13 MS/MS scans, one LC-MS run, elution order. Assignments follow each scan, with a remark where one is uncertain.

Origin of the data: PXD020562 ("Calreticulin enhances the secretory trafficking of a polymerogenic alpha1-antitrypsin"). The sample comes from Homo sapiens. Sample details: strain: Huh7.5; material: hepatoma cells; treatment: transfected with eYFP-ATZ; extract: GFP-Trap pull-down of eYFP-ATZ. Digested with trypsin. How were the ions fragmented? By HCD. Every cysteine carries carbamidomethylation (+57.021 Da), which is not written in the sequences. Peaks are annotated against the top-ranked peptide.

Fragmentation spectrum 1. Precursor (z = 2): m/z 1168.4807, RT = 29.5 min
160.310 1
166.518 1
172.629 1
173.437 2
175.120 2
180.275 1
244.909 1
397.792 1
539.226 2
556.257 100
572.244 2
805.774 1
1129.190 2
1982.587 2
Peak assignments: y1 +R 175.12; b5 556.26
Match: TLPEDEETPEQEM[Oxidation]EETPCR - 55%; or something unlisted - 45%

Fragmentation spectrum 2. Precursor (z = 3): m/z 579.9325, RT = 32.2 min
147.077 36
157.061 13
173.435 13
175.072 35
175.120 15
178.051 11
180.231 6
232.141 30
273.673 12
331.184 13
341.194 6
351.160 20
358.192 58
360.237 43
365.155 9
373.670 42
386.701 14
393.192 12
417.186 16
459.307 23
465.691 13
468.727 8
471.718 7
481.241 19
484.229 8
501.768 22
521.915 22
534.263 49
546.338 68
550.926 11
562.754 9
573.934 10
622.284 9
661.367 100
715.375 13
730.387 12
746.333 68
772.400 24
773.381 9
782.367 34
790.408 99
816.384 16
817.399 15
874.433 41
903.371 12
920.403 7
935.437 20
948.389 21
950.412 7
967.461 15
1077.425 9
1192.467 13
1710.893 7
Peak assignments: none
Match: not identified

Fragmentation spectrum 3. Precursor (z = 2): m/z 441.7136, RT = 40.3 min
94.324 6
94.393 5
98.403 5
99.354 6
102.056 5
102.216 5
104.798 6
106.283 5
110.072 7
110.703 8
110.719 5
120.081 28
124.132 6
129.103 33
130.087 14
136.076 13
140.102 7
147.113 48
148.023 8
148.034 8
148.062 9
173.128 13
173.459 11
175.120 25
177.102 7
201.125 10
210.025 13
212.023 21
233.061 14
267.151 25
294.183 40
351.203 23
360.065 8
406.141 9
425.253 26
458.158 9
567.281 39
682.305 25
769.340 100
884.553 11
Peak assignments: y1 +K 147.11; y2 +F 294.18; y3 +G 351.20; y5 +SE 567.28; y6 +D 682.31; y7 +S 769.34; b2 +IS 201.13; y1-H2O 129.10; y1-NH3 130.09; a2 173.13; immonium E 102.06; immonium F 120.08
Match: ISDSEGFK - 99%

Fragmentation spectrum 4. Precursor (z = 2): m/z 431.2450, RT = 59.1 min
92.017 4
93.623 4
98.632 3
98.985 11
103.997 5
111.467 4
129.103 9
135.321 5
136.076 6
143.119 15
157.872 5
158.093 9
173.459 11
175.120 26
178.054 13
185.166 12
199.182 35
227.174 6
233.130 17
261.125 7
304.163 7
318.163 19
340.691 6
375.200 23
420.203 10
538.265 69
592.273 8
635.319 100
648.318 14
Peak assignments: y1 +R 175.12; y2 +E 304.16; y3 +A 375.20; y4 +Y 538.27; y5 +P 635.32; y5++ 318.16; b2 +LL 227.17; y1-NH3 158.09; y4-NH3++ 261.13; a2 199.18; immonium Y 136.08
Match: LLPYAER - 99%

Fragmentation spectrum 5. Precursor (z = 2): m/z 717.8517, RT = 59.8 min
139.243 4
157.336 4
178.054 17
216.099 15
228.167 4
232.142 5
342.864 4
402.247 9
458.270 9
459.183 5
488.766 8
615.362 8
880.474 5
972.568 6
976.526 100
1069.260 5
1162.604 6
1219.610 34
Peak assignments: y2 +GR 232.14; y4 +AV 402.25; y6 +NV 615.36; y9 +PTY 976.53; y9++ 488.77; y11 +GE 1162.60; y12 +G 1219.61; b2 +SQ 216.10; b5 +GGE 459.18
Match: SQGGEPTYNVAVGR - 90%

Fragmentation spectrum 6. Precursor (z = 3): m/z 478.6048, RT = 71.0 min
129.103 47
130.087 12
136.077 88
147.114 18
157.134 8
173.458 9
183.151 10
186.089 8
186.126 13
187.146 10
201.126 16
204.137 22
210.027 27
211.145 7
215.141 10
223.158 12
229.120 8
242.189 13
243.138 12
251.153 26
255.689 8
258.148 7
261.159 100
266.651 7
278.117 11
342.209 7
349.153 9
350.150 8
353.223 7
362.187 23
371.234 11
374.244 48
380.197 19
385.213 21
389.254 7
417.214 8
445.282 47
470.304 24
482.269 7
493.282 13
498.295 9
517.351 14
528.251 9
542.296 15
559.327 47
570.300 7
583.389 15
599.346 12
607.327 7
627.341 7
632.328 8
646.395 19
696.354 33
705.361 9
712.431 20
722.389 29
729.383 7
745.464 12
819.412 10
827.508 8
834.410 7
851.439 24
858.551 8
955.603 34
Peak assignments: y1 +K 147.11; y2 +G 204.14; y3 +G 261.16; y4 +I 374.24; y5 +A 445.28; y6 +N 559.33; y7 +Y 722.39; y8 +E 851.44; b2 +LK 242.19; b3 +E 371.23; b4 +V 470.30; b5 +L 583.39; b6 +E 712.43; y1-H2O 129.10; y1-NH3 130.09; y2-H2O 186.13; y6-NH3 542.30; y7-NH3 705.36; y8-NH3 834.41; y8-H2O++ 417.21; b3-H2O 353.22; b11-NH3++ 607.33; internal-NA 186.09; internal-EV-CO 201.13; internal-LE-CO 215.14; internal-EV 229.12; internal-LE 243.14; internal-KE 258.15; internal-YN 278.12; internal-EVL 342.21; internal-YNA 349.15; immonium Y 136.08
Match: LKEVLEYNAIGGK - 99%

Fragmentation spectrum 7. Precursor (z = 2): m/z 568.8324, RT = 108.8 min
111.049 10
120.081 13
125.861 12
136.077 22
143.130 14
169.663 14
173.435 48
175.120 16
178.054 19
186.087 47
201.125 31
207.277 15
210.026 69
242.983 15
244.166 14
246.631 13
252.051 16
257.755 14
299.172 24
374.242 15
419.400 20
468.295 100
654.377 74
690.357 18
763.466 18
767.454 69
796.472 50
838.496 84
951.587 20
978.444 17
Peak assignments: y1 +R 175.12; y4 +PPV 468.30; y5 +W 654.38; y6 +L 767.45; y7 +A 838.50; y8 +I 951.59; b2 +AN 186.09; b3 +I 299.17
Match: ANIALWPPVR - 99%

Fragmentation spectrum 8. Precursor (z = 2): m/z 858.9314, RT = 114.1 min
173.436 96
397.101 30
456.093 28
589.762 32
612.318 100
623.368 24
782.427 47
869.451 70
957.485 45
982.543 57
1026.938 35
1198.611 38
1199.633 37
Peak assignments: y6 612.32; y8 +GL 782.43; y9 +S 869.45; y10 +L 982.54; y12 +SE 1198.61
Match: GFLNSSELSGLPAGPDR - 90%

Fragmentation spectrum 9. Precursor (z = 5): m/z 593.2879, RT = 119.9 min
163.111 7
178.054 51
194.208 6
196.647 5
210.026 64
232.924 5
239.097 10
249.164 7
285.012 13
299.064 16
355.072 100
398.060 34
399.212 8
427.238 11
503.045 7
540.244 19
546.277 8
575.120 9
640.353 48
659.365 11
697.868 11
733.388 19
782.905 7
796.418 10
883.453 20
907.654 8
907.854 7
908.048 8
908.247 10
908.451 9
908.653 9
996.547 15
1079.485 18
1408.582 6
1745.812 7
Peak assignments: y3 +SHR 399.21; y4 +F 546.28; y5 +L 659.37; y6 +H 796.42; y7 +S 883.45; y8 +I 996.55; y11++ +PSV 640.35; y12++ +D 697.87; y13++ +A 733.39; y14++ +V 782.91; b4 427.24; b10 1079.49; b10++ 540.24
Match: IAQNDHDLGDMSTVADPSVISHLFSHR - 90%

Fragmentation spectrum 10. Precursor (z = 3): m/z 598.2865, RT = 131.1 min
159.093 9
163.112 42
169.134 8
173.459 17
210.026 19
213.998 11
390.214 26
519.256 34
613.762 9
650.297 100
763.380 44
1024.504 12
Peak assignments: y3 +SQR 390.21; y4 +E 519.26; y5 +M 650.30; y6 +I 763.38; y8 +NF 1024.50; immonium W 159.09
Match: NWNSPVANFIMESQR - 90%

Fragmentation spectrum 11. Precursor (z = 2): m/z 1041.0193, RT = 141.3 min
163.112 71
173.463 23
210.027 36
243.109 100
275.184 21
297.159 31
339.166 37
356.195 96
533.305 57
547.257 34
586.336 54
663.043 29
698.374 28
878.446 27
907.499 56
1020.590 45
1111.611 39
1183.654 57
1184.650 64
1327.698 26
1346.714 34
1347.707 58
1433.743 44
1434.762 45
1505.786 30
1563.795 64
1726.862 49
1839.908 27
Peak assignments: y5 533.31; y8 +NFI 907.50; y9 +L 1020.59; y10 +Y 1183.65; y11 +Y 1346.71; y12 +S 1433.74; b2 +NQ 243.11; b3 +L 356.20; b3-NH3 339.17; y10 13C 1184.65
Match: NQLYESYYLNFISAISR - 99%

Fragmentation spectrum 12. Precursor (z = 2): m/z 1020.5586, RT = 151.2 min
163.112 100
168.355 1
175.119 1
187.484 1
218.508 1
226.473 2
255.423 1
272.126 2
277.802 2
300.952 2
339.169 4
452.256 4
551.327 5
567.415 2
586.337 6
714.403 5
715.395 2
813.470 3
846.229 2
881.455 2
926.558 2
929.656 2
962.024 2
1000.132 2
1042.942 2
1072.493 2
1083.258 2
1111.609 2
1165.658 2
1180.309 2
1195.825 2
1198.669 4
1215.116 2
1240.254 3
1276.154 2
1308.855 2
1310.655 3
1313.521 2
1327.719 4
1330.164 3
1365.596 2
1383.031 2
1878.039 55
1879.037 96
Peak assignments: none
Match: not identified

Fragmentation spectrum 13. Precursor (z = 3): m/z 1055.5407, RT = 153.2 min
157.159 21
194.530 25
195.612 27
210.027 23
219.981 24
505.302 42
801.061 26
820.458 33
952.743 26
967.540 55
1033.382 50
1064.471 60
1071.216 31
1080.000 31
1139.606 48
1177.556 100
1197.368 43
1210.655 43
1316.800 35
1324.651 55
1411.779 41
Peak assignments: y5 505.30; y8 +AML 820.46; y9 +F 967.54; y11 +TA 1139.61; y12 +A 1210.66; b10 1064.47; b11 +I 1177.56; b12 +F 1324.65
Match: [Gln->pyro-Glu]-QLAHQSNSTNIFFSPVSIATAFAMLSLGTK - 90%